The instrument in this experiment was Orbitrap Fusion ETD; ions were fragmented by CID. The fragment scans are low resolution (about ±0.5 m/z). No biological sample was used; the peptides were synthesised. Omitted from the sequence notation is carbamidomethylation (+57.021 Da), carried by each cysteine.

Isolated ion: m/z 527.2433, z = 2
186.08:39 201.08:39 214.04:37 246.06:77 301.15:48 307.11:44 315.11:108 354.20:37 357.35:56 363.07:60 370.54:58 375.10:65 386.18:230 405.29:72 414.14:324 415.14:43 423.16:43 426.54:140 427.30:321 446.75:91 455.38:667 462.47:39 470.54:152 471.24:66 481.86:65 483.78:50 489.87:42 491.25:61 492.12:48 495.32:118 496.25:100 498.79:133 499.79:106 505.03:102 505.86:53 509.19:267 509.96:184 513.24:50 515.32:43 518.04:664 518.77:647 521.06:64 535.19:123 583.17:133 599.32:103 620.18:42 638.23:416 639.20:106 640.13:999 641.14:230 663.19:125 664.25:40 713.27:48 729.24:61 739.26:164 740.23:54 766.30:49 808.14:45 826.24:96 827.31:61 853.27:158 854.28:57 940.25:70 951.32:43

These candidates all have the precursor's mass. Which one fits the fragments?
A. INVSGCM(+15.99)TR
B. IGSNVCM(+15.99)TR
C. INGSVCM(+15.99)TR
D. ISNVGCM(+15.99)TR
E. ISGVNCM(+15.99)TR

D; ISNVGCM(+15.99)TR. The b and y ion matches total 8 for A, 5 for B, 7 for C, 13 for D and 9 for E.

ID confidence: firm
Peaks accounted for:
640.13	y5
518.04	precursor-H2O 2+
414.14	b4
427.30	y7 2+
386.18	a4
641.14	y5 M+1
739.26	y6
853.27	y7
470.54	y8 2+
583.17	y4
315.11	b3
940.25	y8
471.24	b5
854.28	y7 M+1
740.23	y6 M+1
415.14	b4 M+1
423.16	y3
201.08	b2